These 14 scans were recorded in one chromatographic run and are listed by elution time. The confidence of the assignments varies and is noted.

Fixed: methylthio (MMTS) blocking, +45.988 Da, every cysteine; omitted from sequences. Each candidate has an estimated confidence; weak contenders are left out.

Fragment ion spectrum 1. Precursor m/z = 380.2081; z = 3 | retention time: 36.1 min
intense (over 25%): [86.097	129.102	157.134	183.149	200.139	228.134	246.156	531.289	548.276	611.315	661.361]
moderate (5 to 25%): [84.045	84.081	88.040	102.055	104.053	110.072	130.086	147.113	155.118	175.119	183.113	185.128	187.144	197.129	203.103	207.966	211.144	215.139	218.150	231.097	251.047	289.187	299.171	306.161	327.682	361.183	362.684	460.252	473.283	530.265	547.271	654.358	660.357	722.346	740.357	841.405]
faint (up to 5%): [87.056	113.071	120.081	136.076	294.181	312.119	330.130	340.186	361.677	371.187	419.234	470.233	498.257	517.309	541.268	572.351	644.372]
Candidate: AIITEPEHTK
Estimated probability: 0.90
Runners-up: none found
Theoretical neutral mass: 1137.6030 Da
Precursor error: -0.5 ppm
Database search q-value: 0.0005
Measured neutral mass: 1137.602 Da
Annotated peaks:
86.097,immonium L/I
157.134,a(2)+
129.102,y(1)-H2O+
611.315,y(5)+
147.113,y(1)+
185.128,b(2)+
84.081,immonium K-NH3
130.086,y(1)-NH3+
841.405,y(7)+
110.072,immonium H
306.161,y(5)++
722.346,y(6)-H2O+
740.357,y(6)+
102.055,immonium E
84.045,immonium E-H2O
361.677,y(6)-H2O++

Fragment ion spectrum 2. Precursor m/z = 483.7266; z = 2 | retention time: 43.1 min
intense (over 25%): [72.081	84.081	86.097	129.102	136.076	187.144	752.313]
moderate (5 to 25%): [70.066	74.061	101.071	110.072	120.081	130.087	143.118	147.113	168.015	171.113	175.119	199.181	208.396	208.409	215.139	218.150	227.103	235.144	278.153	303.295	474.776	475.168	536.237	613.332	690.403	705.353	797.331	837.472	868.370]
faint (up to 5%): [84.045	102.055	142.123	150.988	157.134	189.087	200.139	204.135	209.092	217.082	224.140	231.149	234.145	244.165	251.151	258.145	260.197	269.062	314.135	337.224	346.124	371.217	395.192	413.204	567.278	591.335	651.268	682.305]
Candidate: TITDEEMK
Estimated probability: 0.99
Runners-up: none found
Theoretical neutral mass: 965.4376 Da
Precursor error: +1.1 ppm
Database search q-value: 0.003
Measured neutral mass: 965.439 Da
Annotated peaks:
187.144,a(2)+
129.102,y(1)-H2O+
84.081,immonium K-NH3
752.313,y(6)+
86.097,immonium L/I
147.113,y(1)+
215.139,b(2)+
278.153,y(2)+
130.087,y(1)-NH3+
74.061,a(1)+
475.168,internal TDEE
536.237,y(4)+
84.045,immonium E-H2O
651.268,y(5)+
102.055,immonium E
413.204,b(4)-H2O+
346.124,internal TDE

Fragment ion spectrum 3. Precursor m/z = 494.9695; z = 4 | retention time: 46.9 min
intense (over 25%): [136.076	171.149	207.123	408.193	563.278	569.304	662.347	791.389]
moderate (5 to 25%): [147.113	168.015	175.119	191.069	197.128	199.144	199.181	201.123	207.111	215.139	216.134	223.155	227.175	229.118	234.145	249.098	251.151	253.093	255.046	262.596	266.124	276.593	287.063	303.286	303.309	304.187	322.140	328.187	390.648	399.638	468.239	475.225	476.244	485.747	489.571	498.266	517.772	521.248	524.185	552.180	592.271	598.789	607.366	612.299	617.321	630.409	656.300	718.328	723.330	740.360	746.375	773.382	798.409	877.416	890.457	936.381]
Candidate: CHAGHLN[Deamidated]GVYHQGGTYSK as its M+1 isotope
Estimated probability: 0.90
Runners-up: none found
Theoretical neutral mass: 1974.8465 Da
Measured neutral mass: 1975.849 Da (M+1 peak)
Annotated peaks:
136.076,immonium Y
287.063,b(2)+
612.299,y(6)+
147.113,y(1)+
234.145,y(2)+
598.789,y(11)++
552.180,b(5)+
723.330,y(7)-NH3+
656.300,y(12)++
740.360,y(7)+
266.124,internal HAG
322.140,internal GTY
524.185,a(5)+
936.381,b(9)+
877.416,y(8)+
390.648,b(7)++
521.248,y(14)+++
276.593,b(5)++
216.134,y(2)-H2O+

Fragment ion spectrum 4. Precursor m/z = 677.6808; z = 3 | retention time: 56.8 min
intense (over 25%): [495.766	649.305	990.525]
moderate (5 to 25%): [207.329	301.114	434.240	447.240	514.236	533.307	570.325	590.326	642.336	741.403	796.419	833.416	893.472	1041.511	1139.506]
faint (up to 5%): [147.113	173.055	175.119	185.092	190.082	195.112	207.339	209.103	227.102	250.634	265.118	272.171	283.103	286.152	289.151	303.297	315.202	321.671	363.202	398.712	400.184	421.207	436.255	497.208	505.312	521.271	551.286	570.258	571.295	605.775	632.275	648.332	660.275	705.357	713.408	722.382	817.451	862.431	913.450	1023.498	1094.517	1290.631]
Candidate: HAPPPAAVN[Deamidated]GQPPPEPSAPAK
Estimated probability: 0.95
Runners-up: none found
Theoretical neutral mass: 2030.0221 Da
Precursor error: -0.8 ppm
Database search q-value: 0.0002
Measured neutral mass: 2030.021 Da
Annotated peaks:
990.525,y(10)+
495.766,y(10)++
642.336,b(7)+
447.240,y(9)++
893.472,y(9)+
1041.511,b(11)+
741.403,b(8)+
796.419,y(8)+
533.307,internal PPPAAV
570.325,y(6)+
301.114,internal N[Deamidated]GQ
434.240,internal PPPAA
913.450,b(10)+
321.671,b(7)++
571.295,b(6)+
315.202,y(3)+
363.202,internal APPP
147.113,y(1)+
398.712,y(8)++
209.103,b(2)+
400.184,internal VN[Deamidated]GQ
421.207,internal PPPE
1290.631,y(13)+
173.055,internal N[Deamidated]G
195.112,internal PP
286.152,b(6)++
1023.498,b(11)-H2O+
185.092,internal PS
551.286,y(11)-NH3++
250.634,b(5)++
227.102,internal PE
713.408,a(8)+
436.255,internal PPAAV

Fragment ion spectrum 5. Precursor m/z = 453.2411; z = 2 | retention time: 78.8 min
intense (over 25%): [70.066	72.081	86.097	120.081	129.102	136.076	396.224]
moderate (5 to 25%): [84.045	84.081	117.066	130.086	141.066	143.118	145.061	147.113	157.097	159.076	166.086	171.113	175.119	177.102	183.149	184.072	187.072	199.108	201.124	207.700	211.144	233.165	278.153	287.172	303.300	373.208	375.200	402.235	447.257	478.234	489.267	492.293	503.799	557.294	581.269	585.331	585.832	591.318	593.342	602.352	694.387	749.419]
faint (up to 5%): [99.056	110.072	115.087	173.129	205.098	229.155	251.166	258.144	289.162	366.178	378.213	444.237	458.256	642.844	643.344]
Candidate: GSGLLAEMK
Estimated probability: 0.85
Runners-up: none found
Theoretical neutral mass: 904.4688 Da
Precursor error: -1.3 ppm
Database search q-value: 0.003
Measured neutral mass: 904.468 Da
Annotated peaks:
86.097,immonium L/I
129.102,y(1)-H2O+
591.318,y(5)+
478.234,y(4)+
147.113,y(1)+
278.153,y(2)+
117.066,a(2)+
145.061,b(2)+
184.072,b(3)-H2O+
84.081,immonium K-NH3
84.045,immonium E-H2O
130.086,y(1)-NH3+
258.144,internal SGL
444.237,precursor-H2O++

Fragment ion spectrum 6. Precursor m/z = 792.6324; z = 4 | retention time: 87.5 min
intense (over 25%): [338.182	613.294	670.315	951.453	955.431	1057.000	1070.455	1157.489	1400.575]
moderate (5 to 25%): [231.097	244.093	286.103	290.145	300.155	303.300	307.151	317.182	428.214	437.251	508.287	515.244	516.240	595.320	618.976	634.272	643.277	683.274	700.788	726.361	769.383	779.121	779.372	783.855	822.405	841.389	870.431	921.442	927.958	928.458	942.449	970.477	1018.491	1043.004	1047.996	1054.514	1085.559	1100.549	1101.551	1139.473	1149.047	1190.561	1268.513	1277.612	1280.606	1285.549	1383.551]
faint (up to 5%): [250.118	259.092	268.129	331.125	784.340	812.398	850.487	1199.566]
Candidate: EEPAEAEEDRRPGPPLGAPNPSTVGPPEDR as its M+1 isotope
Estimated probability: 0.90
Runners-up: none found
Theoretical neutral mass: 3165.4963 Da
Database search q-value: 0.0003
Measured neutral mass: 3166.500 Da (M+1 peak)
Annotated peaks:
1057.000,b(20)++
670.315,y(6)+
613.294,y(5)+
951.453,b(18)++
870.431,y(8)+
769.383,y(7)+
1047.996,b(20)-H2O++
942.449,b(18)-H2O++
1190.561,b(23)-H2O++
307.151,y(5)++
516.240,y(4)+
1054.514,y(10)+
1149.047,b(22)++
1277.612,b(25)++
231.097,a(2)+
290.145,y(2)+
1199.566,b(23)++
259.092,b(2)+

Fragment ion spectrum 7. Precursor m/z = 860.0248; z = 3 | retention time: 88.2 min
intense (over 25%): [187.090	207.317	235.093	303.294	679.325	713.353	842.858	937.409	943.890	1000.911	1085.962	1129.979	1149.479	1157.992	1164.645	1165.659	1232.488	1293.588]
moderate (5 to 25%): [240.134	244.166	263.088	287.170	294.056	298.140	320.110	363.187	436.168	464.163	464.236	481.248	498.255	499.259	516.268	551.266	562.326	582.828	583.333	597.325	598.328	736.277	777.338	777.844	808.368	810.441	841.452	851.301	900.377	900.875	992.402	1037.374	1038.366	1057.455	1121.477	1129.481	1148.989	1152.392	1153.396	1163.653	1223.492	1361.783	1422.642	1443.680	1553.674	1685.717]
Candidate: ICGSGLNSDMMENNKEEGASTSEK as its M+1 isotope
Estimated probability: 0.99
Runners-up: none found
Theoretical neutral mass: 2576.0499 Da
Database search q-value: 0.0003
Measured neutral mass: 2577.053 Da (M+1 peak)
Annotated peaks:
1000.911,y(18)++
235.093,a(2)+
1157.992,y(22)++
1232.488,y(23)++
1085.962,y(20)++
943.890,y(17)++
937.409,y(9)+
679.325,y(7)+
1149.479,y(22)-NH3++
842.858,y(15)++
1129.979,y(21)++ isotope
1293.588,y(12)+
263.088,b(2)+
363.187,y(3)+
900.875,y(16)++ isotope
808.368,y(8)+
551.266,y(5)+
1422.642,y(13)+
1057.455,y(19)++
992.402,y(18)-NH3++
436.168,a(5)+
900.377,y(16)++
1553.674,y(14)+
464.163,b(5)+
1129.481,y(21)++
1223.492,y(23)-H2O++
320.110,b(3)+
1148.989,y(22)-H2O++
777.844,y(14)++ isotope
464.236,y(4)+
777.338,y(14)++
294.056,internal CGS

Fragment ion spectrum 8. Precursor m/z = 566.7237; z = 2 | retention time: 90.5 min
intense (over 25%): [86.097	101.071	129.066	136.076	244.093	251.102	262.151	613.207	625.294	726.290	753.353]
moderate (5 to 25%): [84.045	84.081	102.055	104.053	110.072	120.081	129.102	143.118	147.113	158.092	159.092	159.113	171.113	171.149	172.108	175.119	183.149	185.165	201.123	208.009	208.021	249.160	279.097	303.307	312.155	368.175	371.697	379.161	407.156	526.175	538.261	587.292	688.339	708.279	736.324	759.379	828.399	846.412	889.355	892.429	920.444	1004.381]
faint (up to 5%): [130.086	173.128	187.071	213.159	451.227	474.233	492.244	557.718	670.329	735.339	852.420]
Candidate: GADYLSCDSR
Estimated probability: 0.99
Runners-up: none found
Theoretical neutral mass: 1131.4325 Da
Precursor error: +0.3 ppm
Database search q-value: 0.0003
Measured neutral mass: 1131.433 Da
Annotated peaks:
613.207,y(5)+
726.290,y(6)+
262.151,y(2)+
136.076,immonium Y
244.093,b(3)+
86.097,immonium L/I
129.066,b(2)+
101.071,a(2)+
251.102,internal DY-CO
175.119,y(1)+
889.355,y(7)+
379.161,a(4)+
279.097,internal DY
1004.381,y(8)+
526.175,y(4)+
407.156,b(4)+
158.092,y(1)-NH3+
201.123,internal LS
708.279,y(6)-H2O+
173.128,internal LS-CO
187.071,internal AD
557.718,precursor-H2O++

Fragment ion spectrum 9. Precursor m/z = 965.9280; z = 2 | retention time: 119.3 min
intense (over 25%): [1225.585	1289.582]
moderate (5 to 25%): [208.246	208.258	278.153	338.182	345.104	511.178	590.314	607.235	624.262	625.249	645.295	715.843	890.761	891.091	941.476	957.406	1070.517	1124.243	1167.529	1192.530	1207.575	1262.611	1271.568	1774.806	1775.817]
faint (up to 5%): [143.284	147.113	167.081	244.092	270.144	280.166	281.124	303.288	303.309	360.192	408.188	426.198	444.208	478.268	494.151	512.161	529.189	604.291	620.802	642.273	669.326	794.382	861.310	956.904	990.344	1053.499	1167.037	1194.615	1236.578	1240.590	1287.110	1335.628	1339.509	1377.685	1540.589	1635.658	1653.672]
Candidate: DDNPSLPP[Oxidation]FERPEAEAM
Estimated probability: 0.35
Runners-up: DDNPSLPPFERP[Oxidation]EAEAM - 0.35; DDNPSLPPFERPEAEAM[Oxidation] - 0.10
Positional isomers that this scan does not fully resolve.
Measured neutral mass: 1929.841 Da
Annotated peaks, assuming the first:
1289.582,y(11)+
645.295,y(11)++
511.178,b(5)-H2O+
624.262,b(6)-H2O+
345.104,b(3)+
1271.568,y(11)-H2O+
625.249,b(6)-NH3+
957.406,precursor-NH3++
1192.530,y(10)+
529.189,b(5)+
642.273,b(6)+
512.161,b(5)-NH3+

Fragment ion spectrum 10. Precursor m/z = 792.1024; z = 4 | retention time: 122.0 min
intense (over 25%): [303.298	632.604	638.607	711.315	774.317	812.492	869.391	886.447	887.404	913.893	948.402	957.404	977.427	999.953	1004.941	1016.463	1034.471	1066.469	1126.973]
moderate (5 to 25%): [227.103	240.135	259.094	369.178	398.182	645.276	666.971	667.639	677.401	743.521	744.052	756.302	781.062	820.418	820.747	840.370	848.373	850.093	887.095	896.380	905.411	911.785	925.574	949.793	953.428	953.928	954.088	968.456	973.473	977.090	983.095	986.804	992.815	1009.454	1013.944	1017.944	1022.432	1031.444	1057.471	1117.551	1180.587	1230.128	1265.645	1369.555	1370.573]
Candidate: EKEEEELFPESERPEM[Oxidation]LSEQEHMSIS
Estimated probability: 0.55
Runners-up: EKEEEELFPESERPEMLSEQEHM[Oxidation]SIS - 0.35
Positional isomers that this scan does not fully resolve.
Measured neutral mass: 3164.380 Da
Annotated peaks, assuming the first:
1066.469,y(18)++
887.404,b(7)+
1034.471,b(8)+
869.391,b(7)-H2O+
711.315,y(18)+++
774.317,b(6)+
1016.463,b(8)-H2O+
953.928,y(16)++ isotope
983.095,b(24)+++
953.428,y(16)++
756.302,b(6)-H2O+
954.088,b(23)+++
1017.944,y(17)++
1057.471,y(18)-H2O++
240.135,b(2)-H2O+
369.178,b(3)-H2O+
645.276,b(5)+

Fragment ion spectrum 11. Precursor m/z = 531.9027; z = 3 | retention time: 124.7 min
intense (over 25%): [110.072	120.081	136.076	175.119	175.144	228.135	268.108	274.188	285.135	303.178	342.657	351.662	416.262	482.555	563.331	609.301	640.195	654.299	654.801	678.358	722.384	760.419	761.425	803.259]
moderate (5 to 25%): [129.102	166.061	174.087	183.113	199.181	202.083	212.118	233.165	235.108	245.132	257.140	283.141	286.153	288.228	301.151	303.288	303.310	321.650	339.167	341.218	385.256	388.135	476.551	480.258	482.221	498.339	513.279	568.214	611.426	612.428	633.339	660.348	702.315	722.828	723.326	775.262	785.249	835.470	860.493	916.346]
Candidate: FHSEDYIDFLQR, carrying an aluminium ion in place of three protons (+23.958 Da) at an undetermined site
Estimated probability: 0.90
Runners-up: none found
Measured neutral mass: 1592.686 Da
Annotated peaks:
120.081,immonium F
563.331,y(4)+
678.358,y(5)+
640.195,b(5)+
175.119,y(1)+
803.259,b(6)+
303.178,y(2)+
285.135,b(2)+
136.076,immonium Y
110.072,immonium H
416.262,y(3)+
775.262,a(6)+
257.140,a(2)+
286.153,y(2)-NH3+
916.346,b(7)+
785.249,b(6)-H2O+
660.348,y(5)-H2O+

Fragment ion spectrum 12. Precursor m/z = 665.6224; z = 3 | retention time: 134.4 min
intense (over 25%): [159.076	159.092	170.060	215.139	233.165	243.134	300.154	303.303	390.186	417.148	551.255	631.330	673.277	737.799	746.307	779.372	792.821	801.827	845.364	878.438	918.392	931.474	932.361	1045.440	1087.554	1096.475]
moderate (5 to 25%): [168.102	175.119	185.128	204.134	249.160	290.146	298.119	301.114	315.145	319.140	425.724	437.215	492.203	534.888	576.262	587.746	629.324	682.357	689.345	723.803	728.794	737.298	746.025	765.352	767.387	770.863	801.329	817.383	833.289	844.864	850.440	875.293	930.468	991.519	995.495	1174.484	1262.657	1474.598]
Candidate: SAFCSDKLDEYLENEGK as its M+1 isotope
Estimated probability: 0.80
Runners-up: none found
Measured neutral mass: 1993.845 Da (M+1 peak)
Annotated peaks:
918.392,y(15)++
845.364,y(14)++ isotope
159.076,b(2)+
1096.475,y(9)+
576.262,y(5)+
689.345,y(6)+
204.134,y(2)+
844.864,y(14)++

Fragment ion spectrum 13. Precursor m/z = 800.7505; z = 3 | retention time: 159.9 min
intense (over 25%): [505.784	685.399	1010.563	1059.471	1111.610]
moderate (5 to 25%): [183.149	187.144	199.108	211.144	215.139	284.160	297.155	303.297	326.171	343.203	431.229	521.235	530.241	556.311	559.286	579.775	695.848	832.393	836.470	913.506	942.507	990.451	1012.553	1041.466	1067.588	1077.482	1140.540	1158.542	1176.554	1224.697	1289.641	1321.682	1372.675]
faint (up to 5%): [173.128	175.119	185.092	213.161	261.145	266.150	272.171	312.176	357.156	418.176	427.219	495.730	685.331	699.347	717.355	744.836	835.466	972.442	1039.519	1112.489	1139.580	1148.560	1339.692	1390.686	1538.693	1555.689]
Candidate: PSVFQGTNGTSVITPLDPTAQLR as its M+1 isotope
Estimated probability: 0.90
Runners-up: none found
Theoretical neutral mass: 2398.2492 Da
Measured neutral mass: 2399.230 Da (M+1 peak)
Annotated peaks:
1010.563,y(9)+
685.399,y(6)+
1111.610,y(10)+
505.784,y(9)++
1059.471,b(11)-NH3+
326.171,internal PLD
1158.542,b(12)-NH3+
183.149,internal PL-CO
559.286,b(5)+
1224.697,y(11)+
913.506,y(8)+
215.139,internal IT
556.311,y(10)++
284.160,b(3)+
1372.675,b(14)-NH3+
211.144,internal PL
431.229,b(4)+
199.108,internal TP
343.203,y(6)++
187.144,internal IT-CO
175.119,y(1)+
427.219,internal TPLD
699.347,b(7)-H2O+
717.355,b(7)+
972.442,b(10)-NH3+
185.092,b(2)+
266.150,b(3)-H2O+
213.161,internal VI

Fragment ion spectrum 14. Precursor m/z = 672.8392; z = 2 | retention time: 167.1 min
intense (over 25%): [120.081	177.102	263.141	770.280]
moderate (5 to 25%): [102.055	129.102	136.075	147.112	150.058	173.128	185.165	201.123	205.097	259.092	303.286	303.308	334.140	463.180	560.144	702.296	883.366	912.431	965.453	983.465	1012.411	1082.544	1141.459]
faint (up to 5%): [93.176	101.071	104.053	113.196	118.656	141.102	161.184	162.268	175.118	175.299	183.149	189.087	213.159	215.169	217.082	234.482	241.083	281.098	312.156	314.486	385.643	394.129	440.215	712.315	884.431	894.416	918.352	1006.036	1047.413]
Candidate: SLEEGEGPIAVIM
Estimated probability: 0.99
Runners-up: none found
Theoretical neutral mass: 1343.6643 Da
Precursor error: -0.3 ppm
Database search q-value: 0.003
Measured neutral mass: 1343.664 Da
Annotated peaks:
263.141,y(2)+
983.465,b(10)+
150.058,y(1)+
173.128,a(2)+
201.123,b(2)+
912.431,b(9)+
102.055,immonium E
1082.544,b(11)+
702.296,b(7)+
965.453,b(10)-H2O+
104.053,immonium M
312.156,b(3)-H2O+
894.416,b(9)-H2O+
884.431,a(9)+

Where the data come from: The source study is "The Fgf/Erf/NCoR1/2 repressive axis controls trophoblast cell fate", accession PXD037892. Source organism: Mus musculus. The sample: strain: TSGFP trophoblast stem cell line; material: trophoblast stem cells; genotype: Tbl1x-3xFlag overexpression; treatment: PD0325901; dose: 3 µM; extract: anti-FLAG co-immunoprecipitation of nuclear extract, on-bead digest; method: Q Exactive HF. Digested with trypsin. Fragmentation technique: HCD.